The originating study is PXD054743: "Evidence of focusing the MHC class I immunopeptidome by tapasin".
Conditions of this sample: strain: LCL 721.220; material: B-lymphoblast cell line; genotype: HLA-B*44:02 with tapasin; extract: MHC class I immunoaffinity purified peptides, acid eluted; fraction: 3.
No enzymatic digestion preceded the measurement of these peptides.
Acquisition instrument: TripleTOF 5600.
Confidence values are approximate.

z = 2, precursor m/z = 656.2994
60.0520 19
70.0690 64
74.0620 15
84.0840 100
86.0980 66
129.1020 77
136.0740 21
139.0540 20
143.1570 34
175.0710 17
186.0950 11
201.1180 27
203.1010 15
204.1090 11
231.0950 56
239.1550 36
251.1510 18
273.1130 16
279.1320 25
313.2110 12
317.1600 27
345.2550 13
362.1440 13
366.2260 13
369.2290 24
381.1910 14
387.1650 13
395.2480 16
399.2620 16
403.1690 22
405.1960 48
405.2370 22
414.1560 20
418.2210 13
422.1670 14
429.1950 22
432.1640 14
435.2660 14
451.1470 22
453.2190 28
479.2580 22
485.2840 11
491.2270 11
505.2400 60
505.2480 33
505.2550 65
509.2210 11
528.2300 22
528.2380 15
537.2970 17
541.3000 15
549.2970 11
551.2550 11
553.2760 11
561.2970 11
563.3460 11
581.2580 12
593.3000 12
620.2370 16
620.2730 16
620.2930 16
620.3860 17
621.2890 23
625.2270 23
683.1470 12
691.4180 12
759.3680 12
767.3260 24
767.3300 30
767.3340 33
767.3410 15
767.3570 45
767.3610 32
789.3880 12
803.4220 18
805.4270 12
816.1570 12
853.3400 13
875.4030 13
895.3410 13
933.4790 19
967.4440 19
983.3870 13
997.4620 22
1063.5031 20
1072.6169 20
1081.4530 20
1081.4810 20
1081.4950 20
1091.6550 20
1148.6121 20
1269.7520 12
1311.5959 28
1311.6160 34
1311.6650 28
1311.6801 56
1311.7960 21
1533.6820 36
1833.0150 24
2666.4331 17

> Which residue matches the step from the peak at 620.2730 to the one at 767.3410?
Observed 147.0680, residue mass 147.0684, matched to phenylalanine (F).

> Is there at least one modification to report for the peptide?
None.

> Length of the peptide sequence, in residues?
11 residues.

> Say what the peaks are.
| m/z | ion |
|---|---|
| 418.2210 | y3 +RGW |
| 505.2550 | y4 +S |
| 620.2730 | y5 +D |
| 767.3410 | y6 +F |
| 967.4440 | y8 +SL |
| 1081.4950 | y9 +N |
| 231.0950 | b2 +TE |
| 432.1640 | b4 +NS |
| 1063.5031 | y9-H2O |
| 414.1560 | b4-H2O |
| 528.2300 | b5-NH3 |
| 203.1010 | a2 |
| 86.0980 | imm. L/I |

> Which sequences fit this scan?
TENSLFDSRGW
Estimated probability: 99%
Next best: nothing close

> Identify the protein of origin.
Zinc finger SWIM domain-containing protein 6 (ZSWIM6, Q9HCJ5), residues 549 to 559.